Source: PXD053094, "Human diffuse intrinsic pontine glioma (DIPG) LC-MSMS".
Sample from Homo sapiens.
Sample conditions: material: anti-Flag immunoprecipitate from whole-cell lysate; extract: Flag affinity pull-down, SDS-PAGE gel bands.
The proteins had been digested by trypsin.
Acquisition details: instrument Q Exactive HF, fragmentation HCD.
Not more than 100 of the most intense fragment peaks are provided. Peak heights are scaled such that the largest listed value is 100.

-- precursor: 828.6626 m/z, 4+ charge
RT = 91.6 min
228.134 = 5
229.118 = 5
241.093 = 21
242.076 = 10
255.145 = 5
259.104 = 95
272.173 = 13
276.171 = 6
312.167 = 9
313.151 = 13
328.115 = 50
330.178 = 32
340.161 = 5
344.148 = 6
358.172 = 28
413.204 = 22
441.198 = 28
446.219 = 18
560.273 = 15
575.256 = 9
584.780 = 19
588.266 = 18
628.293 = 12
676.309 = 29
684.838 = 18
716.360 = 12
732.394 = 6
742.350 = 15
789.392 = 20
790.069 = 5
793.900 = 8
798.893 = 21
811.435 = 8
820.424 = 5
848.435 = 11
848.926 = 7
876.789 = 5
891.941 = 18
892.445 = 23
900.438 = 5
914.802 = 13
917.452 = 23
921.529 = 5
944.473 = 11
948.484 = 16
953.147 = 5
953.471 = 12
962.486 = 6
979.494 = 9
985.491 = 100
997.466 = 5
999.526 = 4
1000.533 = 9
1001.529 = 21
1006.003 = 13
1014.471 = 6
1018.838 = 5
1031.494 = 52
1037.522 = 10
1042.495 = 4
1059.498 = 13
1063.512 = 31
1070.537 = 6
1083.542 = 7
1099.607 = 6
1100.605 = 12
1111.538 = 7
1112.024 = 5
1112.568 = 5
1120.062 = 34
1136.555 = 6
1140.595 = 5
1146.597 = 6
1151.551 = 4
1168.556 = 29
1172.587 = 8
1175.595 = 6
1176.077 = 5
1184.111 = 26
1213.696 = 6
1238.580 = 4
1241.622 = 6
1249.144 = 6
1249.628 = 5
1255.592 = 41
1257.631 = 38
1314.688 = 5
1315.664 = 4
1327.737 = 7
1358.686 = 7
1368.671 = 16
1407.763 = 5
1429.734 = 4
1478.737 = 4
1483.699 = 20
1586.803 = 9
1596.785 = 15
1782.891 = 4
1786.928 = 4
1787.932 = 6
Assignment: NSGVPDDIFKLDDLSVLDLSHNQLTEC[Propionamide]PR
Est. probability: 0.90
Molecular formula: C142H227N39O50S
Monoisotopic mass: 3310.6140 Da
Explained intensity: 74%
Cleavages seen: 25 of 28
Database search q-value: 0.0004
Organism: Homo sapiens
Precursor neutral mass: 3310.621 Da
Order not shown by the fragments: N1-S2, D7-I8, P28-R29
Assignments:
internal DI	229.118
b3-H2O	241.093
b3-NH3	242.076
y2-NH3	255.145
b3	259.104
y2	272.173
internal FK	276.171
internal PDD	328.115
a4	330.178
b4-H2O	340.161
internal DDI	344.148
b4	358.172
internal PDDI	441.198
y3	446.219
y4	575.256
y9²⁺	584.780
internal PDDIF	588.266
y10²⁺	628.293
y5	676.309
y11²⁺	684.838
internal PDDIFK	716.360
y12²⁺	742.350
y6	789.392
y13²⁺	798.893
y14²⁺	848.435
y15²⁺	891.941
y15²⁺ M+1	892.445
y23³⁺	914.802
y7	917.452
y16²⁺	948.484
y24³⁺	953.147
y25³⁺	985.491
y17²⁺	1006.003
y8-NH3	1014.471
y8	1031.494
y27³⁺	1037.522
y18²⁺	1063.512
y19-NH3²⁺	1111.538
y19²⁺	1120.062
y9	1168.556
y20-NH3²⁺	1175.595
y20²⁺	1184.111
y10	1255.592
y21²⁺	1257.631
y11	1368.671
y12	1483.699
y13	1596.785
y15	1782.891